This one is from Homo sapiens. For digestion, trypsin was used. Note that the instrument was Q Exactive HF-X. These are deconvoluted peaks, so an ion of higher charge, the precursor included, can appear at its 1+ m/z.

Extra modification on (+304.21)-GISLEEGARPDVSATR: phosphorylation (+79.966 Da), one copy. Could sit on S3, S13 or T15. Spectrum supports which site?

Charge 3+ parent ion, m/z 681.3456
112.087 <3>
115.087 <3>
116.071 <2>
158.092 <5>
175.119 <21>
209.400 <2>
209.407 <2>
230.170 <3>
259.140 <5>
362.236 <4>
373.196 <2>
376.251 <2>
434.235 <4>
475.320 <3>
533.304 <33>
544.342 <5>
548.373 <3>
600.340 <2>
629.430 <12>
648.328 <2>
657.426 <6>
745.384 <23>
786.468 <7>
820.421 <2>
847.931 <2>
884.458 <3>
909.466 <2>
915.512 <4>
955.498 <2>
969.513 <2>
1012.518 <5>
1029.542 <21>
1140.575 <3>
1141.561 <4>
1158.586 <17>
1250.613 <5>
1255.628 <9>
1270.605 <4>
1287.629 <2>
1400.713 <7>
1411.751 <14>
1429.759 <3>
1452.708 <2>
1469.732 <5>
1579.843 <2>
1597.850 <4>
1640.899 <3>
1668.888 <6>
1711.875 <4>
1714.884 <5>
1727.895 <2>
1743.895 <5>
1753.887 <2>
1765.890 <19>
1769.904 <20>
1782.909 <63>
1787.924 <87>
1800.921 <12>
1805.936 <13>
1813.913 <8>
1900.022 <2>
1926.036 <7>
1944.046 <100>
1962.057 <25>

With the modification on S3 there is a fit to y5 at 533.304, y7 at 745.384 and y10 at 1029.542; with it on S13 there is not. Looking at y5 at 533.304, y7 at 745.384 and y10 at 1029.542, the match is with S3, not with T15. The position is S3, as in (+304.21)-GIS(+79.97)LEEGARPDVSATR.

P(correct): 99%
Peak assignments: 112.087: imm(R-NH3); 158.092: y1-NH3; 175.119: y1; 259.140: y2-NH3; 362.236: b1; 373.196: y7^2+; 434.235: y4; 475.320: b2; 533.304: y5; 544.342: b3-H3PO4; 600.340: b9-H3PO4^2+; 648.328: y6; 657.426: b4-H3PO4; 745.384: y7; 786.468: b5-H3PO4; 915.512: b6-H3PO4; 955.498: y9-NH3; 1012.518: y10-NH3; 1029.542: y10; 1140.575: y11-H2O; 1158.586: y11; 1270.605: y12-NH3; 1287.629: y12; 1400.713: y13; 1411.751: b11-H3PO4; 1469.732: y14-H3PO4; 1597.850: b13-H3PO4; 1668.888: b14-H3PO4